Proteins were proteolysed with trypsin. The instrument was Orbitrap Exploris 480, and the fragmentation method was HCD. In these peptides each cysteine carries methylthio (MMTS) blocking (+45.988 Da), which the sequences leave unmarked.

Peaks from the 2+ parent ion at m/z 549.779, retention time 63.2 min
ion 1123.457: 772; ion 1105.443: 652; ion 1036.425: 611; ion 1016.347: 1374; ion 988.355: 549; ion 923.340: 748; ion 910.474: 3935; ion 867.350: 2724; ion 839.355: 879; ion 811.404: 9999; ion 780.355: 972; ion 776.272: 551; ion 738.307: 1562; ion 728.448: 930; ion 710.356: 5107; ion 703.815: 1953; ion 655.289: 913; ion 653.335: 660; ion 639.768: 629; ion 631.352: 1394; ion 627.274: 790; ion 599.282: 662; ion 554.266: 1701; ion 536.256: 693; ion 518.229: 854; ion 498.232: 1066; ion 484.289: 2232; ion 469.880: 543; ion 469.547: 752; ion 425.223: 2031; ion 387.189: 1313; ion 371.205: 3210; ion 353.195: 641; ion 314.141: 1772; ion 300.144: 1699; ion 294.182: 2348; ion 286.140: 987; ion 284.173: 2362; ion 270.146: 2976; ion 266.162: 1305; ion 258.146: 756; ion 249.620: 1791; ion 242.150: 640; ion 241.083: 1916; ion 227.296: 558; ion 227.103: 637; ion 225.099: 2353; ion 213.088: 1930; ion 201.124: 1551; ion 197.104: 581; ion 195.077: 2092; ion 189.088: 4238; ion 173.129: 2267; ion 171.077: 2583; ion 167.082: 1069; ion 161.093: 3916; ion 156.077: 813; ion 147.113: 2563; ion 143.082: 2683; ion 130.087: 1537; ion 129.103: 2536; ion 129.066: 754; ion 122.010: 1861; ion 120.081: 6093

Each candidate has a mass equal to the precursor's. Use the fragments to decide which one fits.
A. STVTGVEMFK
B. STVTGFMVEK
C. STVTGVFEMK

A; STVTGVEMFK. b and y ions that find a matching peak: 9 for A, 6 for B and 7 for C.

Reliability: 99%
Identified fragments: 147.113 y1, 294.182 y2, 425.223 y3, 554.266 y4, 653.335 y5, 710.356 y6, 811.404 y7, 910.474 y8, 189.088 b2, 129.103 y1-18, 130.087 y1-17, 536.256 y4-18, 171.077 b2-18, 270.146 b3-18, 161.093 a2, 173.129 internal TV-28, 201.124 internal TV, 258.146 internal VTG, 286.140 internal GVE, 387.189 internal TGVE, 120.081 imm. F